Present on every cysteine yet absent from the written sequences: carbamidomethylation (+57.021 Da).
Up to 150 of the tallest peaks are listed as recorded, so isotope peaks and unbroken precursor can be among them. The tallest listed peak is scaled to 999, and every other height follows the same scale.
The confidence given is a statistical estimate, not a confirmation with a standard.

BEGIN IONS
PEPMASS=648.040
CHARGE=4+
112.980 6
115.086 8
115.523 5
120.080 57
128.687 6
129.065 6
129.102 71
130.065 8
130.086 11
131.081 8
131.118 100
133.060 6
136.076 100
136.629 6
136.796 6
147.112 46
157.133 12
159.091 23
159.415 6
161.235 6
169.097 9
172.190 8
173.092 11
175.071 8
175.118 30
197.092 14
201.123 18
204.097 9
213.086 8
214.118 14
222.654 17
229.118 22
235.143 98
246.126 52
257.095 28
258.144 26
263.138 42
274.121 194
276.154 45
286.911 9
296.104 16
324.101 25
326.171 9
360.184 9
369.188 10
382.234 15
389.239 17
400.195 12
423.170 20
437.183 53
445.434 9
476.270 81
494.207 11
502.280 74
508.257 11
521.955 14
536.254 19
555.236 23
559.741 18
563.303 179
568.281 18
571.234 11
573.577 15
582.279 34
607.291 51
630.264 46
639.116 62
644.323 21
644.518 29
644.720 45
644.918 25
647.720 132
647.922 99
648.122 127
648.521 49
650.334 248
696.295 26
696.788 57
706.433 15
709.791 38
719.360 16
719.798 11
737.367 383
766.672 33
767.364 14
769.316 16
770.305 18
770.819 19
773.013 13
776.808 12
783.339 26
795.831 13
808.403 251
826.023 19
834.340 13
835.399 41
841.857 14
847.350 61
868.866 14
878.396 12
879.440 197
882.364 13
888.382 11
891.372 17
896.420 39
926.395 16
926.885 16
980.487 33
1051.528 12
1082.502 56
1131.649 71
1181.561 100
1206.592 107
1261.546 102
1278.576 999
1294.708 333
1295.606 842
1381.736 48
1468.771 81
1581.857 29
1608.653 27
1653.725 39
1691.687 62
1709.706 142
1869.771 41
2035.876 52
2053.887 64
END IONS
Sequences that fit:
* LCYVALGFEQEM(+15.99)AT(+79.97)AASSSSLEK with an M+1 precursor 95%
Modified residues: oxidation on M12 and phosphorylation on T14
Share of listed intensity explained: 33%
Species: Mus musculus
Measured neutral mass: 2588.131 Da (M+1 peak)
Residues whose order the peaks leave open: L1-C2, L6-Q10, E11-T14
Ion assignments:
imm F 120.080
y1-H2O 129.102
y1-NH3 130.086
imm Y 136.076
y1 147.112
a2 246.126
y2-H2O 258.144
b2 274.121
y2 276.154
y7-H2O^2 360.184
y7^2 369.188
y3 389.239
int. CYV 423.170
b3 437.183
y4 476.270
int. CYVA 494.207
a4 508.257
b4 536.254
y5 563.303
b5 607.291
y6 650.334
y7-H2O 719.360
y7 737.367
y8 808.403
y9 879.440
b10 1181.561
b14-H2O 1691.687
b14 1709.706

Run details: Species: Mus musculus. Experimental condition: material: CD4+ effector T cells; extract: Strep-Tactin affinity purification of PD-1 complexes. Proteolytic enzyme: trypsin. Which instrument? Orbitrap Fusion Lumos. The software merged each recognised isotope cluster into one peak at charge 1.